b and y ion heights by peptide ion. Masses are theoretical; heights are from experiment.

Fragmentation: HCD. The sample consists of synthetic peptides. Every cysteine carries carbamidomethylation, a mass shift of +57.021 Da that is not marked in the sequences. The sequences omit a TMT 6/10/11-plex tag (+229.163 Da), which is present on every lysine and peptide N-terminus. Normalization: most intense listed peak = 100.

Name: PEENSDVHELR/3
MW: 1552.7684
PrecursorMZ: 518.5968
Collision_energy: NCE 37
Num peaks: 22
175.119 21 y1
277.656 100 y4^2+
288.203 43 y2
327.190 31 y5^2+
417.246 53 y3
428.220 5 y7^2+
456.266 35 b2
485.241 1 y8^2+
554.305 71 y4
569.272 3 b8^2+
585.308 39 b3
633.794 2 b9^2+
653.373 23 y5
699.351 24 b4
768.400 14 y6
786.383 5 b5
855.432 8 y7
901.410 63 b6
969.475 3 y8
1000.478 9 b7
1098.517 2 y9
1227.560 1 y10

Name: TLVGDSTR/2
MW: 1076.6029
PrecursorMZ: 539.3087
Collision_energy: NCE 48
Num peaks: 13
175.119 60 y1
276.167 7 y2
331.218 40 b1
363.199 100 y3
444.302 42 b2
478.226 11 y4
535.247 5 y5
543.370 14 b3
600.392 9 b4
634.315 4 y6
715.419 17 b5
747.400 4 y7
802.451 2 b6

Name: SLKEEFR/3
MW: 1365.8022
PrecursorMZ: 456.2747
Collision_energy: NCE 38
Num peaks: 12
175.119 53 y1
317.202 11 b1
322.187 100 y2
394.276 26 b3^2+
430.286 7 b2
451.230 15 y3
458.797 53 b4^2+
469.269 4 y5^2+
523.318 100 b5^2+
525.811 10 y6^2+
580.273 4 y4
596.853 26 b6^2+

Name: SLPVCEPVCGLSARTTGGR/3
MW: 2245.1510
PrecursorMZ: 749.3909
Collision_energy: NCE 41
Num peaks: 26
175.119 24 y1
232.140 3 y2
289.162 5 y3
317.202 97 b1
359.701 3 y7^2+
390.210 10 y4
403.217 4 y8^2+
430.286 100 b2
488.270 6 y10^2+
491.257 15 y5
527.339 9 b3
568.285 9 y11^2+
626.407 51 b4
666.346 52 y13^2+
730.867 5 y14^2+
786.438 19 b5
810.883 16 y15^2+
860.417 6 y16^2+
908.943 47 y17^2+
915.481 37 b6
965.485 7 y18^2+
975.533 3 y10
1036.527 5 b18^2+
1135.564 4 y11
1271.633 8 b9
1331.685 4 y13

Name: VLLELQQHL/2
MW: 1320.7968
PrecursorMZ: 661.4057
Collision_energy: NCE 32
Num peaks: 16
132.102 2 y1
269.161 100 y2
329.239 16 b1
397.219 11 y3
442.323 15 b2
525.278 4 y4
555.407 19 b3
595.858 51 b8^2+
638.362 9 y5
684.449 71 b4
767.405 2 y6
797.533 35 b5
880.489 4 y7
925.592 52 b6
993.573 6 y8
1053.651 67 b7

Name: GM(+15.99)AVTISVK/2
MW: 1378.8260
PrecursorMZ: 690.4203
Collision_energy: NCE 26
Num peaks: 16
287.192 14 b1
376.276 100 y1
434.227 22 b2
475.344 30 y2
505.264 26 b3
562.376 77 y3
604.333 54 b4
675.460 41 y4
705.380 20 b5
776.508 96 y5
818.464 35 b6
875.576 39 y6
905.496 21 b7
946.613 34 y7
1004.565 26 b8
1093.649 8 y8